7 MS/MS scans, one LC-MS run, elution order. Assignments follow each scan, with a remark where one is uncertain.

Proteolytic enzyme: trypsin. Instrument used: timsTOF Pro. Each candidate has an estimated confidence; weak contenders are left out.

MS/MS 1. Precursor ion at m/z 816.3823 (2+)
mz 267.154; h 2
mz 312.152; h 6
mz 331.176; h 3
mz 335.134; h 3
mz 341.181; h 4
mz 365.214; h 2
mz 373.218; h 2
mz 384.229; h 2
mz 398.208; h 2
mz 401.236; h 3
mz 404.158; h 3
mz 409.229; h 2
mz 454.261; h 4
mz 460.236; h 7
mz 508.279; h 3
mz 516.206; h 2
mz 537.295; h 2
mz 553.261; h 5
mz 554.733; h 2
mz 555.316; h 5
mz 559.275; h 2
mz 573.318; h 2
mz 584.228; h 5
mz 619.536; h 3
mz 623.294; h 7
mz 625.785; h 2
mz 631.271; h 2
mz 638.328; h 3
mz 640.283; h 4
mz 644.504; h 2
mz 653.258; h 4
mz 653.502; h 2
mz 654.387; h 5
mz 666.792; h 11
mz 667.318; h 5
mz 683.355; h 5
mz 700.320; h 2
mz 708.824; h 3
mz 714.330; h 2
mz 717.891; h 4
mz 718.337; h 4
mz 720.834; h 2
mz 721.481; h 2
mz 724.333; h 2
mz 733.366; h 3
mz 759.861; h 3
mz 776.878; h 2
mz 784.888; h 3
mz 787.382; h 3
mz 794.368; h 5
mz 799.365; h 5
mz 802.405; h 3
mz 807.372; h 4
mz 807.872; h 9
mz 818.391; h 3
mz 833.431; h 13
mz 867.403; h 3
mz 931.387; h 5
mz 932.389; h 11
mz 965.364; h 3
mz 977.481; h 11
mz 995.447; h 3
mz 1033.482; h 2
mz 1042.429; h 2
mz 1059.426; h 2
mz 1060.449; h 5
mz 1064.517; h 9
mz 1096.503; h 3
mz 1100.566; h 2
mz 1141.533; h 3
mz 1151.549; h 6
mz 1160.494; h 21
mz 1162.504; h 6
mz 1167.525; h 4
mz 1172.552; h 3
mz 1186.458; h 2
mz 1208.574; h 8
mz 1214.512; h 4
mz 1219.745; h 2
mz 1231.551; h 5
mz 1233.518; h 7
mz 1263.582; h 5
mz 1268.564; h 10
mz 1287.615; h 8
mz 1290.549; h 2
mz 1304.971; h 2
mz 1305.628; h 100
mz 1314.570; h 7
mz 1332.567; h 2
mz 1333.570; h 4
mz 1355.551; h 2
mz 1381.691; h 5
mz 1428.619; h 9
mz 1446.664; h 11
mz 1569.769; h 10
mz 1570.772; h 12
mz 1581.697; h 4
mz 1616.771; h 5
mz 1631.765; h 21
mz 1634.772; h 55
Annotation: 508.279 y4; 931.387 y7; 1160.494 y9; 1332.567 y11; 666.792 y11(2+); 401.236 b4; 573.318 b6; 995.447 b9; 1042.429 y8-NH3; 1167.525 y10-CH4SO; 1214.512 y10-NH3; 1314.570 y11-H2O; 1428.619 y12-NH3; 714.330 y12-H2O(2+); 454.261 b5-H2O; 555.316 b6-H2O; 1355.551 b12-NH3; 807.372 precursor-H2O(2+); 807.872 precursor-NH3(2+); 1631.765 precursor; 1333.570 y11 M+1
Candidate sequences:
* SVITATQMM[Dioxidation]ETM[Oxidation]IK	45%
* SVITATQM[Dioxidation]METM[Oxidation]IK	45%
Precursor neutral mass: 1630.750 Da

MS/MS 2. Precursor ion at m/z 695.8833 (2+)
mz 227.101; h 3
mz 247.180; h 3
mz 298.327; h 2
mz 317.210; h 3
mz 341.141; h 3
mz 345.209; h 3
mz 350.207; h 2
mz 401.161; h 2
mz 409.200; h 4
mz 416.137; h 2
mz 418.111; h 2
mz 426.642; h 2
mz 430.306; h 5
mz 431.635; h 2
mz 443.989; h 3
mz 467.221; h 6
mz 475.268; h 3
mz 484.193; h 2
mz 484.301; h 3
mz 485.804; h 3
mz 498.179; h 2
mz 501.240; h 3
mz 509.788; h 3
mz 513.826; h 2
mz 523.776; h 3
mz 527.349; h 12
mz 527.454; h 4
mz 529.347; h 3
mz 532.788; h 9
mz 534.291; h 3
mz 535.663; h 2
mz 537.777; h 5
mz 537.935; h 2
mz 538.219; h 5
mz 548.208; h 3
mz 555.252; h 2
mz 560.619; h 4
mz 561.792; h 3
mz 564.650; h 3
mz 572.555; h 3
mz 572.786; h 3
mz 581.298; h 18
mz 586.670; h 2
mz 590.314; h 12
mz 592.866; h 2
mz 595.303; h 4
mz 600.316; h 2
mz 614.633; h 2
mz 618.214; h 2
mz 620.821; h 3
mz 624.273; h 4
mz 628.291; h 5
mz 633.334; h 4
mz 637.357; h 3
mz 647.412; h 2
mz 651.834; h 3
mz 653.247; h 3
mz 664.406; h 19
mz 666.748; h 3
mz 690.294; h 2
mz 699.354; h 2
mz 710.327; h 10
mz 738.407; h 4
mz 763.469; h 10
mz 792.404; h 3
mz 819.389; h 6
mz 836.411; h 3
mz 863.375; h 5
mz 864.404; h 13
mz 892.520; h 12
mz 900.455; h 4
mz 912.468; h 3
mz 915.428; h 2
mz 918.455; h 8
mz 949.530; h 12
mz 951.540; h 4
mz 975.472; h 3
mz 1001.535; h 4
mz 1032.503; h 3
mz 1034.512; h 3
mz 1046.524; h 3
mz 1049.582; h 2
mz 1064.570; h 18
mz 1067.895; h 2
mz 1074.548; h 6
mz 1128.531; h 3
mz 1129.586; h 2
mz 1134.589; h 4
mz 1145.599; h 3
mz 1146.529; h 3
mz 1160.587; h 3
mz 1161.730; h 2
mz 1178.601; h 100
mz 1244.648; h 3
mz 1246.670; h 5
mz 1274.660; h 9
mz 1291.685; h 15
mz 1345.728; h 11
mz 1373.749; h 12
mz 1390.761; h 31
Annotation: 317.210 y3; 430.306 y4; 527.349 y5; 664.406 y6; 763.469 y7; 892.520 y8; 949.530 y9; 475.268 y9(2+); 1064.570 y10; 532.788 y10(2+); 1178.601 y11; 1291.685 y12; 628.291 b6; 864.404 b8; 1074.548 b10; 537.777 b10(2+); 1145.599 b11; 1244.648 b12; 523.776 y10-H2O(2+); 1160.587 y11-H2O; 581.298 y11-NH3(2+); 1274.660 y12-NH3; 637.357 y12-H2O(2+); 710.327 b7-NH3; 836.411 a8; 1390.761 precursor; 401.161 int N[Deamidated]GEV; 416.137 int NN[Deamidated]GE
Candidate sequences:
* VLNN[Deamidated]GEVHPLAVK	99%
Formula: C62H103N17O19
Matched intensity: 58%
Precursor neutral mass: 1389.752 Da

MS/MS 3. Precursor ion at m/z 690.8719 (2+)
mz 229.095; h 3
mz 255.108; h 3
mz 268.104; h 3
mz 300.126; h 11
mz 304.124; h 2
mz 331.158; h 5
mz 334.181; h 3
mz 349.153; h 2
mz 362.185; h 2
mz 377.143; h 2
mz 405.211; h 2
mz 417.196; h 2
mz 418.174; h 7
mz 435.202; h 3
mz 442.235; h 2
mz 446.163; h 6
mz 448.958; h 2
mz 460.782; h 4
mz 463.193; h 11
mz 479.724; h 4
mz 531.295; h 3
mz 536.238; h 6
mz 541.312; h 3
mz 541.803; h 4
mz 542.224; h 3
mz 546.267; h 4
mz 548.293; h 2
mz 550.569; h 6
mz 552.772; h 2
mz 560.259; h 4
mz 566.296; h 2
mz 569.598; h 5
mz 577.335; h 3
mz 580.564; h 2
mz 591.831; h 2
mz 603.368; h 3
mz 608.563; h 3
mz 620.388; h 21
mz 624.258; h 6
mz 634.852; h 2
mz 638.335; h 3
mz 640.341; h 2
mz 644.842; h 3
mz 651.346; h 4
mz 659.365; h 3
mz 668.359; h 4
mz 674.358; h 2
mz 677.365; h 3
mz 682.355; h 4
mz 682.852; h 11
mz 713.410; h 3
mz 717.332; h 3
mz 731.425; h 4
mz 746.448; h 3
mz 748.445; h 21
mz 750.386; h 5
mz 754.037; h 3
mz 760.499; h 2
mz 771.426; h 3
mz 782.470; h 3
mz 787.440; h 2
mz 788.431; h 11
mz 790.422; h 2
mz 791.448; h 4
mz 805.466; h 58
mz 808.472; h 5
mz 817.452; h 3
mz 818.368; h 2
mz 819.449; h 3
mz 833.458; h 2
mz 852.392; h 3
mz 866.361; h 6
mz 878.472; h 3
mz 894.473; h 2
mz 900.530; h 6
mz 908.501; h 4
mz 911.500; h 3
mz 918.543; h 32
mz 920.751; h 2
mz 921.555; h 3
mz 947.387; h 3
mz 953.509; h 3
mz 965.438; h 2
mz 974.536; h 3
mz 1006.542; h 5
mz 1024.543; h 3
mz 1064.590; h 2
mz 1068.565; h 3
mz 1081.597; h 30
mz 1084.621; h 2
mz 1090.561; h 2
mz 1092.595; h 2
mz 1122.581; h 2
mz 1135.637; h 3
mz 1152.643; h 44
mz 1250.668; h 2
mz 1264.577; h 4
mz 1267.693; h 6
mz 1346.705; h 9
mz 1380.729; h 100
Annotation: 620.388 y5; 748.445 y6; 805.466 y7; 918.543 y8; 1081.597 y9; 541.312 y9(2+); 1152.643 y10; 229.095 b2; 300.126 b3; 463.193 b4; 818.368 b8; 965.438 b9; 603.368 y5-NH3; 731.425 y6-NH3; 788.431 y7-NH3; 1064.590 y9-NH3; 1135.637 y10-NH3; 446.163 b4-NH3; 552.772 b10-NH3(2+); 682.355 precursor-NH3(2+); 1380.729 precursor; 405.211 int AYLG
Candidate sequences:
* [Carbamidomethyl]-GNAYLGQGFRIK	65%
Precursor neutral mass: 1379.729 Da

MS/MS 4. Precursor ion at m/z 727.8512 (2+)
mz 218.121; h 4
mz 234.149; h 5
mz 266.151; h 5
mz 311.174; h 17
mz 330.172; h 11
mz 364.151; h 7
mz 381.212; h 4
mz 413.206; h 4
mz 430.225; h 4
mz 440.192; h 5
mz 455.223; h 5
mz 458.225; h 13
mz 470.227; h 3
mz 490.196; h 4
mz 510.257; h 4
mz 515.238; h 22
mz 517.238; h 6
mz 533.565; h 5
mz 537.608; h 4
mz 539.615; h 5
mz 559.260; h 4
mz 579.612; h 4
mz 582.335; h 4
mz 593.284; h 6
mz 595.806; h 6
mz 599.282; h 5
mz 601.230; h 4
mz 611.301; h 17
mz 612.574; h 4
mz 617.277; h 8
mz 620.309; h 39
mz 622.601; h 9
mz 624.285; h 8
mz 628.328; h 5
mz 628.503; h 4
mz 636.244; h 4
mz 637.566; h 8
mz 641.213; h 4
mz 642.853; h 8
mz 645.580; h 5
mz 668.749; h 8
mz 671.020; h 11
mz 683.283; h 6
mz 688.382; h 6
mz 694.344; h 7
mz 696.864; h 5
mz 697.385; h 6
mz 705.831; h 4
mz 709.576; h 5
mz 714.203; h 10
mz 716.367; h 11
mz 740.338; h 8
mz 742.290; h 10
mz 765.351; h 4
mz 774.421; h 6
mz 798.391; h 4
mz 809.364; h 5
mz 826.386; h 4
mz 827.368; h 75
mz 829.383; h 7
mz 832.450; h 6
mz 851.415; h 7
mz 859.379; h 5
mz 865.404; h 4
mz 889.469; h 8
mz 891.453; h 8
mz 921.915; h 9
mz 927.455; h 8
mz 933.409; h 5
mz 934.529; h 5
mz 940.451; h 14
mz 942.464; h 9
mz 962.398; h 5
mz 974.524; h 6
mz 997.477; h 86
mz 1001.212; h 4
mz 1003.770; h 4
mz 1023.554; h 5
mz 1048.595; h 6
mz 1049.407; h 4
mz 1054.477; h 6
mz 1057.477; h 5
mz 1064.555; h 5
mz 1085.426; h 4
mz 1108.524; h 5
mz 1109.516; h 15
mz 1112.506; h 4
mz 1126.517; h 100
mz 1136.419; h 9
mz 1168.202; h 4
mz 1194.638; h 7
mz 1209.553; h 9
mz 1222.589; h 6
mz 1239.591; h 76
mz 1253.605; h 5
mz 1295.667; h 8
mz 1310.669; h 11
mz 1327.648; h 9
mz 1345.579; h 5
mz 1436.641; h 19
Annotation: 234.149 y2; 381.212 y3; 510.257 y4; 611.301 y5; 740.338 y6; 827.368 y7; 940.451 y8; 997.477 y9; 1126.517 y10; 1239.591 y11; 620.309 y11(2+); 458.225 b4; 515.238 b5; 628.328 b6; 593.284 y5-H2O; 809.364 y7-H2O; 1108.524 y10-H2O; 1109.516 y10-NH3; 1222.589 y11-NH3; 311.174 b3-H2O; 826.386 b8-H2O; 927.455 b9-H2O; 430.225 a4; 364.151 int EFS
Candidate sequences:
* [Carbamidomethyl]-ASIEGISETEFSK	70%
Precursor neutral mass: 1453.688 Da

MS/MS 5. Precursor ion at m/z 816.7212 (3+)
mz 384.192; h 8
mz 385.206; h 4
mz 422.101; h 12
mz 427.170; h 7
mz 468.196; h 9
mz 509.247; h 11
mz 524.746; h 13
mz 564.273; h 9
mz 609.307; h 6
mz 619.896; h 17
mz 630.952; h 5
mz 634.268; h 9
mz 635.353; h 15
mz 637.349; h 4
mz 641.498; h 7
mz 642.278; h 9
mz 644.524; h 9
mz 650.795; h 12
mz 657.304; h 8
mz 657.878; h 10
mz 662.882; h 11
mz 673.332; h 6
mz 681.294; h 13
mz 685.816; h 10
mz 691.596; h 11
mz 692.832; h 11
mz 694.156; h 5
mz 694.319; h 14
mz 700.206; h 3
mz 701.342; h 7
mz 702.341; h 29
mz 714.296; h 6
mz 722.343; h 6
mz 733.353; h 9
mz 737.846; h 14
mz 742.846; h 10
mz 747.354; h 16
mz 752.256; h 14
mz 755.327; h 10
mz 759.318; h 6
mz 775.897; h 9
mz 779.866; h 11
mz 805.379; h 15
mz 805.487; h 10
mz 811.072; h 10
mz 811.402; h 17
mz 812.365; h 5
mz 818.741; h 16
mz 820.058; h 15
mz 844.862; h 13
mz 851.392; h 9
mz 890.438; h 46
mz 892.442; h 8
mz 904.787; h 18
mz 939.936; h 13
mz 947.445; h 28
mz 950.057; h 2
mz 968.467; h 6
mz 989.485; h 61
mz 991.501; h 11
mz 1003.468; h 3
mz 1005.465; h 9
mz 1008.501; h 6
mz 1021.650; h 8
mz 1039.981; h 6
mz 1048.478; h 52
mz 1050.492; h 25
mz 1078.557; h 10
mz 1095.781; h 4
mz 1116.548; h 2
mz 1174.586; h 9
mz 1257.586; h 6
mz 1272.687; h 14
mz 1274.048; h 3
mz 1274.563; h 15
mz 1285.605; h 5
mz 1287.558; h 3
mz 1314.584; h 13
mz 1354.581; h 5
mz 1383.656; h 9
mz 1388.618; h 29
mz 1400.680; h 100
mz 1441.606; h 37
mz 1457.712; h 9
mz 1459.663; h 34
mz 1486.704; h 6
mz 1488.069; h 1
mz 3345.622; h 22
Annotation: 635.353 y5; 890.438 y8; 989.485 y9; 1174.586 y11; 1400.680 y13; 851.392 y16(2+); 747.354 b7; 947.445 b9; 1048.478 b10; 524.746 b10(2+); 1274.563 b12; 1388.618 b13; 1459.663 b14; 779.866 b15(2+); 1285.605 y12-H2O; 1383.656 y13-NH3; 742.846 y14-NH3(2+); 892.442 y17-NH3(2+); 564.273 b11-H2O(2+); 1257.586 b12-NH3; 685.816 b13-H2O(2+)
Candidate sequences:
* KDGEAFVEATPENAVN[Ammonia-loss]GTYPLSR	35%
Precursor neutral mass: 2447.142 Da

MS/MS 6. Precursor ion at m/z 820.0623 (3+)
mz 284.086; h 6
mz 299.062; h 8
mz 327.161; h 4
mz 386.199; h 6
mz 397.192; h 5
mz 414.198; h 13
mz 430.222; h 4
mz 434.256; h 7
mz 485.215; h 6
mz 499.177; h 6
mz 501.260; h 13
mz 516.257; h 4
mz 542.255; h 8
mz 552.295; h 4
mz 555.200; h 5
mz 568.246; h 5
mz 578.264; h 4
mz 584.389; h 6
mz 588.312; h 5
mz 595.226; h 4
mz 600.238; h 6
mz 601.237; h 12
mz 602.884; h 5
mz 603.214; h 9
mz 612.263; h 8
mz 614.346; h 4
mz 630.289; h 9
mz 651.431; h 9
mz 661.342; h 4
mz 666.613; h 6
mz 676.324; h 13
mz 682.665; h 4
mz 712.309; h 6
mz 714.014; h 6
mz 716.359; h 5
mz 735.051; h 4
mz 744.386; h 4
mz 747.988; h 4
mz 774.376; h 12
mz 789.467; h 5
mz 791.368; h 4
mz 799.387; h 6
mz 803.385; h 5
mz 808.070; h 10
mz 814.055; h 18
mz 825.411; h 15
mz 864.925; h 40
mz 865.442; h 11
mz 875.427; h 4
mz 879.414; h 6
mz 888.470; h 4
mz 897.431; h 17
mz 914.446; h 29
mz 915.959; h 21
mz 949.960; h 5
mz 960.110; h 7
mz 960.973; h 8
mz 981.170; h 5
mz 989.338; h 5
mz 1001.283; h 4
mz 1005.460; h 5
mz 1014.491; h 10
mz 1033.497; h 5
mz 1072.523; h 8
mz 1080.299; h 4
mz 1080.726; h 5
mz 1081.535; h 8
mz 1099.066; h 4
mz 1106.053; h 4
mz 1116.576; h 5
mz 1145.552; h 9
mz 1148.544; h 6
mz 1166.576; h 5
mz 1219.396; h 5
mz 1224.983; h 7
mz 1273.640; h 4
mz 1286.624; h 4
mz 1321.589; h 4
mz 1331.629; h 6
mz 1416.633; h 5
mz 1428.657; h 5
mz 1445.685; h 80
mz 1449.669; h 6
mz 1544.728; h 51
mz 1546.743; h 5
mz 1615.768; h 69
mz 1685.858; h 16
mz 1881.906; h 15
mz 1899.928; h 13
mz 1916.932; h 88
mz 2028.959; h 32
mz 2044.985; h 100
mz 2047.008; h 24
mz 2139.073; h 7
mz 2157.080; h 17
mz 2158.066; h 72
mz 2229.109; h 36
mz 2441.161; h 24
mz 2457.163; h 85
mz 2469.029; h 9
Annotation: 434.256 y4; 897.431 y7; 1145.552 y9; 1331.629 y11; 1445.685 y12; 1544.728 y13; 1615.768 y14; 864.925 y15(2+); 1916.932 y17; 2044.985 y18; 2158.066 y19; 2229.109 y20; 414.198 b4; 542.255 b5; 914.446 b9; 879.414 y7-H2O; 1428.657 y12-NH3; 799.387 y14-H2O(2+); 1899.928 y17-NH3; 949.960 y17-H2O(2+); 1014.491 y18-NH3(2+); 1106.053 y20-H2O(2+); 284.086 b3-NH3; 612.263 b6-NH3; 712.309 b7-H2O; 825.411 b8-H2O; 1166.576 b12-H2O; 386.199 a4; 814.055 precursor-H2O(3+)
Candidate sequences:
* NDALQSTLAVNGQ[Deamidated]TFHYYSLSK	75%
* NDALQSTLAVN[Deamidated]GQTFHYYSLSK	20%
Precursor neutral mass: 2457.165 Da

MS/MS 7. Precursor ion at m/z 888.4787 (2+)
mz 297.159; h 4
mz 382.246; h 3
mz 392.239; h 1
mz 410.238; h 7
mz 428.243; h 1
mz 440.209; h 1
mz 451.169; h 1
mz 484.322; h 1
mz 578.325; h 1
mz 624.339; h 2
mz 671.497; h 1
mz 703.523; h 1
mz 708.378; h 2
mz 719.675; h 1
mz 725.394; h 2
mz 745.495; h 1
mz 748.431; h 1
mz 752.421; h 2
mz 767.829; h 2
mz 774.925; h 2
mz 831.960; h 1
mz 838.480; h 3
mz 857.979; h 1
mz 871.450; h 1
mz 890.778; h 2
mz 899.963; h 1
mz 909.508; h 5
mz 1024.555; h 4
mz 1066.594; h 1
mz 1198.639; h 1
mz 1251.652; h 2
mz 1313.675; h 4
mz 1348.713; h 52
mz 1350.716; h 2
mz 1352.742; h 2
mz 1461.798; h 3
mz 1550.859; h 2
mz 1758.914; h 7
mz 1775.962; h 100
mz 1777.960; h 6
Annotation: 578.325 y5; 725.394 y6; 838.480 y7; 909.508 y8; 1024.555 y9; 1251.652 y11; 1348.713 y12; 1461.798 y13; 774.925 y14(2+); 428.243 b4; 752.421 b7; 1198.639 b11; 708.378 y6-NH3; 297.159 b3-H2O; 410.238 b4-H2O; 1775.962 precursor; 440.209 int PQVD
Candidate sequences:
* [Carbamidomethyl]-GLSIPQVDAIFSSTRK	70%
Precursor neutral mass: 1774.943 Da